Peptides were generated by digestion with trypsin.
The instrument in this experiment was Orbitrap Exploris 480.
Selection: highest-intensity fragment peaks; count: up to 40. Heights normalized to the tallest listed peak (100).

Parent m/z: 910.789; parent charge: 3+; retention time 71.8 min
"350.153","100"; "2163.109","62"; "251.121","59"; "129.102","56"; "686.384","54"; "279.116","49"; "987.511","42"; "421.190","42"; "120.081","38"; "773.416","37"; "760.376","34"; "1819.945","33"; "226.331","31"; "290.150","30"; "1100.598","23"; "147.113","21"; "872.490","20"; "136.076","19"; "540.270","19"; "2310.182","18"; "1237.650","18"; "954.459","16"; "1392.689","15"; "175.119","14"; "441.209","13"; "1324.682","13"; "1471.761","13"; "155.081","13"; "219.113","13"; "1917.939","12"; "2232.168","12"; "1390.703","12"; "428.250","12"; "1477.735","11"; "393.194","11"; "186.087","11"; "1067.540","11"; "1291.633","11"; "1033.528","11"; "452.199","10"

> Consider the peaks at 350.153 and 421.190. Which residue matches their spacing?
With a residue mass of 71.037, alanine (A) matches the gap of 71.037.

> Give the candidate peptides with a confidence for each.
MFAAFPTTKTYFSHIDVSPGSAQVK
Certainty: 99%

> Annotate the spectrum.
b3+ at 350.153 | y20+ at 2163.109 | a2+ at 251.121 | y1-H2O+ at 129.102 | y7+ at 686.384 | b2+ at 279.116 | y10+ at 987.511 | b4+ at 421.190 | immonium F at 120.081 | y8+ at 773.416 | internal FAA at 290.150 | y11+ at 1100.598 | y1+ at 147.113 | y9+ at 872.490 | immonium Y at 136.076 | b10-NH3++ at 540.270 | y21+ at 2310.182 | y12+ at 1237.650 | internal PGSAQ at 441.209 | y13+ at 1324.682 | y14+ at 1471.761 | internal PG at 155.081 | internal FA at 219.113 | y4-NH3+ at 428.250 | a4+ at 393.194 | y19++ at 1033.528

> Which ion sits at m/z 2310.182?
m/z 2310.182 is y21+: the last 21 residues (FPTTKTYFSHIDVSPGSAQVK), charge 1+.

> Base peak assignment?
m/z 350.153, ion b3+, the first 3 residues (MFA), charge 1+.